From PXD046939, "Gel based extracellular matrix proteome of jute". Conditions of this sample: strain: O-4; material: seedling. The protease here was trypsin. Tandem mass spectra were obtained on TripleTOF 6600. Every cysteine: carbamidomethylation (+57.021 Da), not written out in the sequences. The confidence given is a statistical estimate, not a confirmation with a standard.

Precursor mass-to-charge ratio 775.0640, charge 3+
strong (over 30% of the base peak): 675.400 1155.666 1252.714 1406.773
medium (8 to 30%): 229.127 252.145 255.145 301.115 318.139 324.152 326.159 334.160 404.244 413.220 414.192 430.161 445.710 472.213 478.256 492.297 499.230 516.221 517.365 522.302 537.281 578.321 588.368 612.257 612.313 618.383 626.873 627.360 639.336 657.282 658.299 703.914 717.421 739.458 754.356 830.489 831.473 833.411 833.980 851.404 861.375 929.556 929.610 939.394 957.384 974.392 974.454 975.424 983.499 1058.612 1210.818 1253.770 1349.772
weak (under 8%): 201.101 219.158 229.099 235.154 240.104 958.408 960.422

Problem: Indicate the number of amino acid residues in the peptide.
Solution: Residues: 22.

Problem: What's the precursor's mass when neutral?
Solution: Multiplying (m/z − 1.00728) by 3 gives a neutral mass of 2322.170 Da.

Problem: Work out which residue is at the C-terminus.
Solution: K, lysine.

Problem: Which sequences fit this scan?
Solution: LDANENPYGPPPEVLEALGSLK (confidence 99%)

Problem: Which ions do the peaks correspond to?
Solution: 404.244: y4, 588.368: y6 +AL, 717.421: y7 +E, 830.489: y8 +L, 929.556: y9 +V, 1058.612: y10 +E, 1155.666: y11 +P, 578.321: y11++, 1252.714: y12 +P, 626.873: y12++, 1349.772: y13 +P, 675.400: y13++, 1406.773: y14 +G, 703.914: y14++, 833.980: y16++ +PY, 229.127: b2 +LD, 414.192: b4 +AN, 657.282: b6 +EN, 754.356: b7 +P, 974.392: b9 +YG, 957.384: b9-NH3, 301.115: internal DAN, 324.152: internal PPE, 430.161: internal DANE, 639.336: internal PEVLEA